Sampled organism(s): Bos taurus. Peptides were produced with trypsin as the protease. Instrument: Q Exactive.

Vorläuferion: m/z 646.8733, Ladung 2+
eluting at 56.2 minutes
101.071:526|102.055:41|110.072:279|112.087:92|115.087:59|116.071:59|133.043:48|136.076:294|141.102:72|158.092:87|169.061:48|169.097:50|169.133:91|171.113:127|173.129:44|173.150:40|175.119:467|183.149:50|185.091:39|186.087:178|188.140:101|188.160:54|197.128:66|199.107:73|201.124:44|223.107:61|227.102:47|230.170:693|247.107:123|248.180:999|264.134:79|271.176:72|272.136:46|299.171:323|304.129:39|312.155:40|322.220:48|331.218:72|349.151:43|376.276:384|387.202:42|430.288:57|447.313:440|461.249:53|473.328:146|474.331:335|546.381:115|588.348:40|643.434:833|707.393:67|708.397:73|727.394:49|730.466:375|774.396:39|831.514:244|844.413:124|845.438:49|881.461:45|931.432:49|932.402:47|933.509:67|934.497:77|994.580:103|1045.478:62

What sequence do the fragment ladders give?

Neutral mass 1291.732 Da (precursor m/z 646.8733, 2+).

Series: y; read from: C-terminus; start: water plus a proton (19.018):
y1 376.276: +357.258 = K(+229.16)
y2 447.313: +71.037 = A
y3 546.381: +99.068 = V
y4 643.434: +97.053 = P
y5 730.466: +87.032 = S
y6 831.514: +101.048 = T
y7 994.580: +163.066 = Y
Taking the last y ion from MH+ leaves 298.16 = unidentified residues

b ions read from the N-terminal end; the starting point is a proton (1.007):
b2 171.113: +170.106 = tentatively A + V, or G + L/I, order unknown
b3 299.171: +128.058 = Q

What the steps support is <gap 170.106>QYTSPVAK[+229.1629]; they leave the rest open.

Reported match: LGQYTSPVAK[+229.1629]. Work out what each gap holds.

LG weighs 170.106, for the gap of 170.106.
Calculated mass 1291.734 Da; observed 1291.732 Da.

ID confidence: 0.99
Interpreted peaks:
- 101.071: Q immonium
- 136.076: Y immonium
- 171.113: b2
- 230.170: whole tag
- 271.176: a3
- 299.171: b3
- 349.151: GQY internal
- 376.276: y1
- 430.288: y2-NH3
- 447.313: y2
- 546.381: y3
- 643.434: y4
- 730.466: y5
- 831.514: y6
- 994.580: y7